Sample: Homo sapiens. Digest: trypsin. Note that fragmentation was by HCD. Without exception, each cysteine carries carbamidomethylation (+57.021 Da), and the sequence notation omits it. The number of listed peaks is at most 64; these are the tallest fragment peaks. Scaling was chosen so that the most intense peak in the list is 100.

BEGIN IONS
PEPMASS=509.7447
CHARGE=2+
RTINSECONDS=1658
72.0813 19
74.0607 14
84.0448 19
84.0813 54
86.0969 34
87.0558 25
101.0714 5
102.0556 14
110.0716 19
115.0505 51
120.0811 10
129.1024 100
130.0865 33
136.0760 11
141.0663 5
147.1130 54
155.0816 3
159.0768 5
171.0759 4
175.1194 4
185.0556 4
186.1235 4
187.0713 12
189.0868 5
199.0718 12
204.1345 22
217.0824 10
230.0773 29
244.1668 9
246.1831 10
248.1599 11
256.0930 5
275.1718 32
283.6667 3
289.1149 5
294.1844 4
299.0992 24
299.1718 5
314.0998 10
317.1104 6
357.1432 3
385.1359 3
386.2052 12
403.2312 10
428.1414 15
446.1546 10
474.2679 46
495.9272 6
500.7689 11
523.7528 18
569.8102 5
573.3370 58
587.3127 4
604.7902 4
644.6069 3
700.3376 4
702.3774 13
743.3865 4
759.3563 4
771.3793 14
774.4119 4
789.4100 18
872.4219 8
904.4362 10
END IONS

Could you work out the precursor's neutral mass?
Applying (m/z − 1.00728) × 2 yields 1017.475 Da.

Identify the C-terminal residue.
It is lysine (K).

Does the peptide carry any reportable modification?
Yep: carbamylation on the N-terminus.

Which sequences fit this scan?
[Carbamyl]-ADSEVAQAGK 99%

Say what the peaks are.
mz,ion
72.0813,imm. V
84.0448,imm. E-H2O
84.0813,imm. K-NH3
87.0558,a1
101.0714,imm. Q
102.0556,imm. E
115.0505,b1
129.1024,y1-H2O
130.0865,y1-NH3
147.1130,y1
186.1235,y2-H2O
189.0868,int SE-CO
199.0718,int SE-H2O
204.1345,y2
217.0824,int SE
230.0773,b2
275.1718,y3
289.1149,a3
299.0992,b3-H2O
299.1718,int VAQ
317.1104,b3
386.2052,y4-NH3
403.2312,y4
428.1414,b4-H2O
446.1546,b4
474.2679,y5
573.3370,y6
702.3774,y7
789.4100,y8
904.4362,y9

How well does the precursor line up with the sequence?
The m/z should be 509.7436 in theory, so the error is +2.1 ppm.

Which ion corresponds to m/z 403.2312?
m/z 403.2312: y4, the last 4 residues (QAGK), charge 1+.

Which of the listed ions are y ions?
y1, y2, y3, y4, y5, y6, y7, y8 and y9.